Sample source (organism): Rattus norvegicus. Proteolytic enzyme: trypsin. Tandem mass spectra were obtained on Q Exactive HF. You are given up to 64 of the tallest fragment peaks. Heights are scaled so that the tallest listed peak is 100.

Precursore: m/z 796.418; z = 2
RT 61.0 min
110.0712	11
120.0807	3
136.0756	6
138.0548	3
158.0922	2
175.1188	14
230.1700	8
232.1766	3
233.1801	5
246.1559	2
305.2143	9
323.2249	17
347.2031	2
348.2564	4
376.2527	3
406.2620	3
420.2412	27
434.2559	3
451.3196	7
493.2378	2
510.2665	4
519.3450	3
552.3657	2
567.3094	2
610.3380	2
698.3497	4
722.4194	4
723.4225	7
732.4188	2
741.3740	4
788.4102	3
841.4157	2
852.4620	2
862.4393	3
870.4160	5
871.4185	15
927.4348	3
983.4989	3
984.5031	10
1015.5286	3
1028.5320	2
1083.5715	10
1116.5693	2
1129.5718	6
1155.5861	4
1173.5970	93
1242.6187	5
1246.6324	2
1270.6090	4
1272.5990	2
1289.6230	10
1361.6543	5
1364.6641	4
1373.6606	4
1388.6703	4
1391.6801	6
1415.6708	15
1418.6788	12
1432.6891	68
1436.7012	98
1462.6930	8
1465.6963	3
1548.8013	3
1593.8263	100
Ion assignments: y(1) +R (175.1188), y(2) +A (246.1559), y(3) +T (347.2031), y(4) +Y (510.2665), y(6) +LV (722.4194), b(1) +[TMTpro]-N[Deamidated] (420.2412), b(4) +GTY (741.3740), b(5) +E (870.4160), b(6) +L (983.4989), y(1)-NH3 (158.0922), y(4)-NH3 (493.2378), imm. Y (136.0756), tag ion (305.2143)
Match: [TMTpro]-N[Deamidated]GTYELVYTAR
P(correct): 0.85
PTMs: a TMTpro tag on the N-terminus and deamidation on N1
Bonds covered: 8 of 10
Source protein: Tripartite motif-containing protein 3 (Trim3, O70277)
Species: Rattus norvegicus
Precursor neutral mass: 1590.821 Da
Order taken from the database: G2-Y4